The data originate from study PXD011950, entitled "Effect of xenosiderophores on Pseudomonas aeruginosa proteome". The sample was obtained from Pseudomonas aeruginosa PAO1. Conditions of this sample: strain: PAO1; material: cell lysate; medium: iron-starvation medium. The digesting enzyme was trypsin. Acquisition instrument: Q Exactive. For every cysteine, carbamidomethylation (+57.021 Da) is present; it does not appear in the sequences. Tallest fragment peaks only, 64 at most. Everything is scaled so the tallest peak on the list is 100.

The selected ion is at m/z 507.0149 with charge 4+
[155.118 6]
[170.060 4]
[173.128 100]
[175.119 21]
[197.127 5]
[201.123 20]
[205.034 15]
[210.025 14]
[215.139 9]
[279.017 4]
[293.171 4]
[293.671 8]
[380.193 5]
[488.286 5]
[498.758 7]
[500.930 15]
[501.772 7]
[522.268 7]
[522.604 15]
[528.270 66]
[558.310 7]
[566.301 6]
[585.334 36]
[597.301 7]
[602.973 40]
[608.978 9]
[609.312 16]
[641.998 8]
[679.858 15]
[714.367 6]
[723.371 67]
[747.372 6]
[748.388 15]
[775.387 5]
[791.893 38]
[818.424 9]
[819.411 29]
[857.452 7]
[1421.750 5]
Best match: TVEIHSNEIARDVGETVR
Chance of being right: 0.99
Not ruled out: nothing close
Elemental formula: C84H141N27O31
Monoisotopic mass: 2024.0287 Da
Precursor mass error: +0.9 ppm
Share of listed intensity explained: 58%
Cleavages seen: 9 of 17
Neutral mass: 2024.030 Da
Stretches of unproven order: E3-I4, N7-E8, A10-R11, D12-V17
Interpreted peaks:
- a2, 173.128
- y1, 175.119
- b2, 201.123
- EIH internal, 380.193
- y9^2, 501.772
- y14^3, 528.270
- y10^2, 558.310
- y16^3, 608.978
- y16^3 isotope, 609.312
- y17^3, 641.998
- y12^2, 679.858
- y13-H2O^2, 714.367
- y13^2, 723.371
- y7, 775.387
- y14^2, 791.893